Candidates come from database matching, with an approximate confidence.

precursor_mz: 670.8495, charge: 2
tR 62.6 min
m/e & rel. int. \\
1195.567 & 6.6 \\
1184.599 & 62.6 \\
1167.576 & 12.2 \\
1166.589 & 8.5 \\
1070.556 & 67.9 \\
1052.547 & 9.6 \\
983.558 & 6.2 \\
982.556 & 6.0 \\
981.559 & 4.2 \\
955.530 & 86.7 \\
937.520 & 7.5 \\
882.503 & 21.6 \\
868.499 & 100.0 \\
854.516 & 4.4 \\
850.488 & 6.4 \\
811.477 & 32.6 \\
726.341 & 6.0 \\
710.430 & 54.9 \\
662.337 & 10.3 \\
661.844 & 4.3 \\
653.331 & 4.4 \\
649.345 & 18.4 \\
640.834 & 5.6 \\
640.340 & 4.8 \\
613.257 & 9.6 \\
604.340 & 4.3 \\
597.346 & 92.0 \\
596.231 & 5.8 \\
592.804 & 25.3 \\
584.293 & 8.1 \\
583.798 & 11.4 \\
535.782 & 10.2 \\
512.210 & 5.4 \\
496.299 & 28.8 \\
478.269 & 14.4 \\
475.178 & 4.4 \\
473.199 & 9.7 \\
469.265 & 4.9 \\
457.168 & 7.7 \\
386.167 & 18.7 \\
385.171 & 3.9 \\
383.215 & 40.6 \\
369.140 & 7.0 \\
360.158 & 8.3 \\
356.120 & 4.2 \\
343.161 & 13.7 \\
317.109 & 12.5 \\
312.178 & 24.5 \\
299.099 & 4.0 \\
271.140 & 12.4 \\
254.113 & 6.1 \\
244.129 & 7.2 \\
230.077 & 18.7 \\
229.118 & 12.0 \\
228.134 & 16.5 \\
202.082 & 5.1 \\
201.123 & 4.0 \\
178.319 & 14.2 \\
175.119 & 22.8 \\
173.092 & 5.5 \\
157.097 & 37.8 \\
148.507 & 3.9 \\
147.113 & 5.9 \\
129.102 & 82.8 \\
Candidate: [Carbamyl]-INDSGTITLAHR
Chance of being right: 0.75
Close rivals: none
Observed mass: 1339.684 Da
Ion assignments: y1 175.12, y2 312.18, y3 383.22, y4 496.30, y5 597.35, y6 710.43, y7 811.48, y8 868.50, y9 955.53, y9^2 478.27, y10 1070.56, y10^2 535.78, y11 1184.60, y11^2 592.80, b1 157.10, b2 271.14, b3 386.17, b4 473.20, b11 1166.59, b11^2 583.80, y8-H2O 850.49, y9-H2O 937.52, y9-H2O^2 469.27, y10-H2O 1052.55, y11-NH3 1167.58, y11-NH3^2 584.29, b2-NH3 254.11, b3-NH3 369.14, b5-H2O 512.21, b6-H2O 613.26, b7-H2O 726.34, a1 129.10, precursor-H2O^2 661.84, precursor-NH3^2 662.34, internal ND-CO 202.08, internal ND 230.08, internal NDS-H2O 299.10, internal NDS 317.11

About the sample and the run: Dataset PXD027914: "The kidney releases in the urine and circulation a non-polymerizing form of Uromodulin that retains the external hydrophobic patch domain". Sample conditions: organism: Homo sapiens; method: Orbitrap Fusion Lumos, trypsin digest, EThcD. enzyme=trypsin. Fragmentation was done with HCD.